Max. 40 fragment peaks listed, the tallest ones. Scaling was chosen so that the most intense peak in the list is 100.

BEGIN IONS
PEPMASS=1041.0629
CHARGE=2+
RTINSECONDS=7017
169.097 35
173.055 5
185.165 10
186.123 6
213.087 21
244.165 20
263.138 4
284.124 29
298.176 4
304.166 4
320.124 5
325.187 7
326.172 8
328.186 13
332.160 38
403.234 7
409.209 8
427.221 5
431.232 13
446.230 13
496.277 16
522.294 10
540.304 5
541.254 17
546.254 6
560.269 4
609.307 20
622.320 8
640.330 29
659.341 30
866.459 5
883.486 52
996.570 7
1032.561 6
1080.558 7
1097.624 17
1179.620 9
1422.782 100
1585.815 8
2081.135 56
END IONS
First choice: VLDPAYPDITLPLNSEVPK
Confidence: 0.90
Calculated monoisotopic mass: 2080.1092 Da | Precursor error: +1.0 ppm | Matched intensity: 67% | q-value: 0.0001 | From protein: Ubiquitin conjugation factor E4 (Ube4b, A0A8I6GAW9) | Residues: 943-961 | Organism: Rattus norvegicus | Observed mass: 2080.111 Da
Labelled peaks:
- internal PA, 169.097
- a2, 185.165
- internal DP, 213.087
- y2, 244.165
- internal DPA, 284.124
- internal PLN, 325.187
- internal LDP, 326.172
- b3, 328.186
- internal PAY, 332.160
- internal PDIT, 427.221
- b5, 496.277
- y10-H2O^2+, 540.304
- internal PLNSEV, 640.330
- b6, 659.341
- y8-NH3, 866.459
- y8, 883.486
- y9, 996.570
- y10, 1097.624
- y13, 1422.782

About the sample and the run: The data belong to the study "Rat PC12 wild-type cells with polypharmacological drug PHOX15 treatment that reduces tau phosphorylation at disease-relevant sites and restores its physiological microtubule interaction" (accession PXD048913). Species of origin: Rattus norvegicus. The digesting enzyme was trypsin. Spectra from Q Exactive.